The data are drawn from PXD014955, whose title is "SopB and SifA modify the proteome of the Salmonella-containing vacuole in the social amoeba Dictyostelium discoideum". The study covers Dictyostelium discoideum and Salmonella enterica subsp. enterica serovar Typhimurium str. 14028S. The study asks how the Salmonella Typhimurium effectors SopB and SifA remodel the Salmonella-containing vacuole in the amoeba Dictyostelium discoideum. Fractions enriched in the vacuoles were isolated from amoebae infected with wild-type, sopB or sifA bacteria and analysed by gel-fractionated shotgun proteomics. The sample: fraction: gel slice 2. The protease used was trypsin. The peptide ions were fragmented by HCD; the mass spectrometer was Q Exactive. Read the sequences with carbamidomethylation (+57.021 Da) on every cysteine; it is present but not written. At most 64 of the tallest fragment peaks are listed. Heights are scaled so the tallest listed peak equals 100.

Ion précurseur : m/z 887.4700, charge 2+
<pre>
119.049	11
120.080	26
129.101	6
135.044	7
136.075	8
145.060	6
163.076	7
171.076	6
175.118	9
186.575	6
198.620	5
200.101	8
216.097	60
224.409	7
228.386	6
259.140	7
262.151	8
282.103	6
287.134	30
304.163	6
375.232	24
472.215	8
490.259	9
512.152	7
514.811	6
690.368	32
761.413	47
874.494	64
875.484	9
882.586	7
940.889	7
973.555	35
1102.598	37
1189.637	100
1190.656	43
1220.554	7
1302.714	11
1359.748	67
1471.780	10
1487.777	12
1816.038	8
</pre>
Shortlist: {"SGAAQGLSEVLASLDISR": 0.99}
Chemical formula: C74H128N22O28; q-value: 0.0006; Residues whose order the peaks leave open: S1-G2, S13-L14
Peak annotations:
m/z 145.060: b2
m/z 175.118: y1
m/z 200.101: AQ internal
m/z 216.097: b3
m/z 259.140: a4
m/z 262.151: y2
m/z 287.134: b4
m/z 375.232: y3
m/z 472.215: b6
m/z 490.259: y4
m/z 690.368: y6
m/z 761.413: y7
m/z 874.494: y8
m/z 973.555: y9
m/z 1102.598: y10
m/z 1189.637: y11
m/z 1302.714: y12
m/z 1359.748: y13
m/z 1487.777: y14